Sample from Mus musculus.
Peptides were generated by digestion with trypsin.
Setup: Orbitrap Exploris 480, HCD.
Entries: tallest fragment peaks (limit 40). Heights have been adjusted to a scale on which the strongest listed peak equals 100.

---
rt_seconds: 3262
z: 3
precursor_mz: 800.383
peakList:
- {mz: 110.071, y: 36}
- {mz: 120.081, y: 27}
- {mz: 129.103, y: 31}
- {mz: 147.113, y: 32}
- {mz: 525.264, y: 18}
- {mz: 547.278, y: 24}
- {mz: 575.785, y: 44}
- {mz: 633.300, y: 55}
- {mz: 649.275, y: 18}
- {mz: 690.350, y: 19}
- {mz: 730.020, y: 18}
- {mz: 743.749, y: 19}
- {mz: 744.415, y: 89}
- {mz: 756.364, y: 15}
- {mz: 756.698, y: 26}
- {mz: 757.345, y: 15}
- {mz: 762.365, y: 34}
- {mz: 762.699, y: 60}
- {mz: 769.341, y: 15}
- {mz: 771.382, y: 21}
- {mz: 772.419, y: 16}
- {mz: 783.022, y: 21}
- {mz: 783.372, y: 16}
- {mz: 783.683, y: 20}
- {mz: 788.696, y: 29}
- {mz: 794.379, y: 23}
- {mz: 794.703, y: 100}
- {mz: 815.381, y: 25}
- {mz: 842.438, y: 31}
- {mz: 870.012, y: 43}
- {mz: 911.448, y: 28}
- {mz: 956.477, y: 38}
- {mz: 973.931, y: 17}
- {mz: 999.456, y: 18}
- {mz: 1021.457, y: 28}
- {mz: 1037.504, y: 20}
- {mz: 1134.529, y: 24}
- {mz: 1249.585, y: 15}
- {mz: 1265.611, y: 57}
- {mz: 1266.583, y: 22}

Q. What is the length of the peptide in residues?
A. It contains 22 residues.

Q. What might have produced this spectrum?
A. NPDNHALC[Carbamidomethyl]VLN[Deamidated]GHNAFVSGSFK
Posterior probability: 98%
Alternatives: none

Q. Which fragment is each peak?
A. p-NH3+++ = 794.703, y12 = 1265.611, y12++ = 633.300, y11++ = 575.785, y9 = 956.477, Imm-H = 110.071, b7 = 762.365, y1 = 147.113, y1-H2O = 129.103, y8 = 842.438, b9 = 1021.457, y17++ = 911.448, Imm-F = 120.081, y10++ = 547.278, b10 = 1134.529, p-H2O+++ = 794.379, y5 = 525.264, b6 = 649.275, b11 = 1249.585

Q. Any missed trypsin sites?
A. None.

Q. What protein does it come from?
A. General transcription factor IIIC, polypeptide 3 (Gtf3c3, Q3TMP1), residues 725 to 746.

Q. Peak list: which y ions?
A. y1, y5, y8, y9, y10, y11, y12 and y17.

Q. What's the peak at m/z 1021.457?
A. m/z 1021.457 corresponds to b9, i.e. the first 9 residues (NPDNHALCV), charge 1+.